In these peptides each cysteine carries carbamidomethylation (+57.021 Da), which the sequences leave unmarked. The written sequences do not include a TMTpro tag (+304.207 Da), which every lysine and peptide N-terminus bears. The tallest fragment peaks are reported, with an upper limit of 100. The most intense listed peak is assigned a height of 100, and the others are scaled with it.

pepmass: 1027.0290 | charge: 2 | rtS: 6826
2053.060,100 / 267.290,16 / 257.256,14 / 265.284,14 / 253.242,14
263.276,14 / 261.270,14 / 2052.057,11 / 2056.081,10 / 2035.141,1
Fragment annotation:
2053.060,precursor
ID: GLETAYCIDSMGK
Confidence in the match: 60%
Other possibilities: none found

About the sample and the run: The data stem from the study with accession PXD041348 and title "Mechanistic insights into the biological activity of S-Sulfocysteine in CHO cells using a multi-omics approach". Sample: Cricetulus griseus. Experimental condition: run type: fraction series; strain: CHO-K1 GS; material: cells; extract: tryptic peptides, high pH reversed-phase fraction; fraction: fraction 3. The peptides come from proteins digested with trypsin. Instrument used: timsTOF Pro.